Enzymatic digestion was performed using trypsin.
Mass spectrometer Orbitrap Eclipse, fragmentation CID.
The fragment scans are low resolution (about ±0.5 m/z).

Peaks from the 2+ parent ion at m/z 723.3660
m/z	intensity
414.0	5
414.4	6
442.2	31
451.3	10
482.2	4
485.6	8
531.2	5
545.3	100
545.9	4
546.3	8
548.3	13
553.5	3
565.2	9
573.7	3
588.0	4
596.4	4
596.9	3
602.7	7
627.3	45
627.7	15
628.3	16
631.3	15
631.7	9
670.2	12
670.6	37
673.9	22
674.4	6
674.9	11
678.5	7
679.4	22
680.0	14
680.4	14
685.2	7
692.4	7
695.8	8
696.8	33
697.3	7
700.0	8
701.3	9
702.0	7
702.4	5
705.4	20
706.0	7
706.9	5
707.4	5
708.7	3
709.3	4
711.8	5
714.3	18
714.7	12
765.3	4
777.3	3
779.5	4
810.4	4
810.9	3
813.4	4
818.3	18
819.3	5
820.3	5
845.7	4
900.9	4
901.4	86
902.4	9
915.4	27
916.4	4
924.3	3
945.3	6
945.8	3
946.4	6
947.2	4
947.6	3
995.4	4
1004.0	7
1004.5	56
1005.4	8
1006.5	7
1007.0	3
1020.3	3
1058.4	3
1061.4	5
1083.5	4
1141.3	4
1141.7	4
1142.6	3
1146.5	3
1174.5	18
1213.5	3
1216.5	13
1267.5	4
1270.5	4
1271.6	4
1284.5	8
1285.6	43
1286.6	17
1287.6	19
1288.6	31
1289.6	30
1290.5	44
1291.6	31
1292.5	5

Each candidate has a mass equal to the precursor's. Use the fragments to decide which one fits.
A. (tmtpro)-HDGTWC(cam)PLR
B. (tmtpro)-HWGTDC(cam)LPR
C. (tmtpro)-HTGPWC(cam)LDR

The answer is B, (tmtpro)-HWGTDC(cam)LPR. Looking at matched b and y ions, we get 8 for A, 13 for B and 4 for C.

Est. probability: 0.98
Peak annotations: {"545.3": "y4", "901.4": "b5", "1004.5": "y8", "442.2": "b1", "714.3": "p-H2O 2+", "1174.5": "b7", "818.3": "y7", "628.3": "b2", "451.3": "b5 2+", "902.4": "b5 iso1", "1005.4": "y8 iso1", "1061.4": "b6", "819.3": "y7 iso1", "1271.6": "b8", "1146.5": "a7"}